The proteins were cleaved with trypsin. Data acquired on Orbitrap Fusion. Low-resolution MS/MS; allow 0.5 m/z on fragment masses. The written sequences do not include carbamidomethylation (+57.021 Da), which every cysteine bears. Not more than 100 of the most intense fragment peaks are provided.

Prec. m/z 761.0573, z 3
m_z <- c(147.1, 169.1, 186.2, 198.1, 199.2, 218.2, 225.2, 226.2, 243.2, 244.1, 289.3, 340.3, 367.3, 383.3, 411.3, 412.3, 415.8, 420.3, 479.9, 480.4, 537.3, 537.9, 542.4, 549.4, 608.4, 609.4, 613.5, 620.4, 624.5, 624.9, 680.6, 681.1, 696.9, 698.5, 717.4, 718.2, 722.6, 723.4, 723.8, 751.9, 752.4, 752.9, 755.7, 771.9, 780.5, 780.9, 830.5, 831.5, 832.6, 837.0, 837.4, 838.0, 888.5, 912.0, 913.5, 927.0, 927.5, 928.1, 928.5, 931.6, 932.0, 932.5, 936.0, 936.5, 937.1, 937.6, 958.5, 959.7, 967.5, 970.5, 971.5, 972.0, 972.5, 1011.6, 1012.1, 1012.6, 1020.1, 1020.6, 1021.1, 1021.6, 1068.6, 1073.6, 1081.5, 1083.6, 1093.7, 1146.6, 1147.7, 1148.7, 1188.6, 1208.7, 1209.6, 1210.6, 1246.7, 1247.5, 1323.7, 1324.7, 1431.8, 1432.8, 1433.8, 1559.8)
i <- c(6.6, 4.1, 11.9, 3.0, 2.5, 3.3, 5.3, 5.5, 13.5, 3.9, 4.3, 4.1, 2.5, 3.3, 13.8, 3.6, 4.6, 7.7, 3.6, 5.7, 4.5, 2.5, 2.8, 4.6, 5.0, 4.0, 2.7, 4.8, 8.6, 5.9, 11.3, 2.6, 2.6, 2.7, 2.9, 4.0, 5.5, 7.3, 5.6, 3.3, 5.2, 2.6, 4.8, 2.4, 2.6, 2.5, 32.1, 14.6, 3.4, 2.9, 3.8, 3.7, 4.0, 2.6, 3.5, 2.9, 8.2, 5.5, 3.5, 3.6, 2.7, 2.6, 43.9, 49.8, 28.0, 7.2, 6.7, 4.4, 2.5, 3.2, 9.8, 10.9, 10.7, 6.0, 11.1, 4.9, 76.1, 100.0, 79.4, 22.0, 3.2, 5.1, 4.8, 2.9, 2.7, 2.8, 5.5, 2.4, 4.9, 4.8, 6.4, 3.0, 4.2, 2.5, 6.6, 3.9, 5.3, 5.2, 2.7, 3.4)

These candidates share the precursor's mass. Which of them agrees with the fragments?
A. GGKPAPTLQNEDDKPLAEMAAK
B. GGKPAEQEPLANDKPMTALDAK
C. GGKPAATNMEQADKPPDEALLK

A, which is GGKPAPTLQNEDDKPLAEMAAK.

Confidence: 99%
What each peak is: 147.1: y1 | 218.2: y2 | 225.2: b3-H2O | 226.2: b3-NH3 | 243.2: b3 | 289.3: y3 | 340.3: b4 | 411.3: b5 | 412.3: b5 isotope | 415.8: y8++ | 420.3: y4 | 537.3: y10++ | 549.4: y5 | 620.4: y6 | 624.5: y17+++ | 680.6: y19+++ | 722.6: b8 | 780.5: y14++ | 830.5: y8 | 837.0: y15++ | 931.6: b18++ | 936.0: y17++ | 958.5: y9 | 959.7: y9 isotope | 971.5: y18++ | 1020.1: y19++ | 1073.6: y10 | 1093.7: b11 | 1188.6: y11 | 1208.7: b12 | 1323.7: b13 | 1324.7: b13 isotope | 1431.8: y13 | 1432.8: y13 isotope | 1559.8: y14